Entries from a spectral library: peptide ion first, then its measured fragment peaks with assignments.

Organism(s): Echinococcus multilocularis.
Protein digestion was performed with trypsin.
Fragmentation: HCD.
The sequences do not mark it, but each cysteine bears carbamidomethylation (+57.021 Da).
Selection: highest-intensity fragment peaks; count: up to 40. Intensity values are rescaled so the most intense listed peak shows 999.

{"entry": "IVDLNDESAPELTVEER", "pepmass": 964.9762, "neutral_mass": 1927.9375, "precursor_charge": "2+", "masses": [147.076, 175.119, 185.165, 199.180, 201.123, 213.160, 227.102, 227.175, 228.134, 229.118, 230.077, 243.135, 262.152, 302.639, 304.162, 328.186, 340.187, 343.161, 359.119, 413.277, 433.204, 458.186, 532.273, 587.232, 633.321, 653.324, 746.406, 955.477, 972.499, 1043.538, 1130.568, 1145.533, 1210.519, 1241.613, 1259.610, 1374.637, 1471.640, 1488.682, 1601.756, 1716.801], "heights": [41, 120, 250, 71, 134, 160, 58, 43, 36, 85, 52, 43, 43, 41, 141, 491, 61, 86, 47, 50, 97, 64, 67, 34, 146, 34, 108, 35, 999, 281, 396, 39, 36, 52, 215, 177, 40, 185, 33, 49], "annotation": ["", "y1", "a2", "", "TV internal", "b2", "PE internal", "", "LN internal", "DL internal", "ND internal", "EL internal", "", "", "y2", "b3", "PEL internal", "DLN internal", "NDE internal", "", "y3", "DLND internal", "y4", "", "y5", "", "y6", "y8-NH3", "y8", "y9", "y10", "", "", "", "y11", "y12", "", "y13", "y14", "y15"]}
ID confidence: almost certain, 99%

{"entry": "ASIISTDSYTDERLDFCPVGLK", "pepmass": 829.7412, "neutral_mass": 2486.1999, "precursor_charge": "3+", "masses": [173.128, 175.119, 185.165, 197.129, 199.180, 201.124, 226.154, 227.176, 244.166, 254.150, 260.198, 272.160, 302.629, 302.673, 317.218, 339.238, 341.181, 345.214, 357.249, 385.243, 513.340, 667.352, 673.374, 775.380, 775.886, 820.438, 821.426, 900.436, 957.952, 1008.474, 1042.972, 1051.987, 1053.479, 1108.534, 1190.620, 1283.523, 1333.695, 1396.603, 1590.619, 1786.738], "heights": [120, 94, 57, 50, 221, 130, 61, 79, 80, 999, 80, 320, 68, 52, 358, 57, 54, 74, 67, 55, 304, 171, 77, 49, 52, 181, 48, 314, 154, 250, 67, 784, 81, 270, 62, 90, 68, 50, 102, 50], "annotation": ["SI-CO internal", "", "", "PV internal", "II-CO internal", "SI internal", "", "II internal", "a3", "b3-H2O", "y2", "b3", "", "", "y3", "", "", "", "a4", "b4", "y5", "y11^2", "y6", "b8", "", "y7", "", "y15^2", "y16^2", "y17^2", "y18-H2O^2", "y18^2", "", "y19^2", "", "", "y11", "", "", ""]}
ID confidence: almost certain, 99%

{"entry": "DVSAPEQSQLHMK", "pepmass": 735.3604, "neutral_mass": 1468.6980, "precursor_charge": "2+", "masses": [110.072, 129.102, 130.087, 131.082, 147.113, 159.076, 169.098, 187.108, 199.108, 215.103, 216.103, 218.150, 227.103, 245.077, 268.129, 269.106, 278.153, 284.124, 302.135, 355.162, 400.771, 415.213, 418.128, 419.131, 518.200, 528.297, 540.761, 549.274, 584.794, 683.333, 743.387, 820.398, 854.420, 871.447, 951.433, 1000.486, 1079.518, 1097.540, 1168.581, 1255.612], "heights": [72, 184, 84, 70, 169, 55, 72, 999, 117, 575, 52, 109, 190, 133, 85, 85, 127, 674, 270, 349, 154, 190, 95, 115, 72, 105, 75, 636, 74, 68, 198, 181, 101, 164, 107, 146, 51, 755, 58, 109], "annotation": ["immonium H", "y1-H2O", "y1-NH3", "SA-CO internal", "y1", "SA internal", "AP internal", "a2", "PE-CO internal", "b2", "", "", "PE internal", "", "", "HM internal", "y2", "b3-H2O", "b3", "b4-H2O", "", "y3", "", "", "", "y4", "y9-NH3^2", "y9^2", "y10^2", "PEQSQL internal", "y6", "", "y7-NH3", "y7", "", "y8", "", "y9", "y10", "y11"]}
ID confidence: almost certain, 99%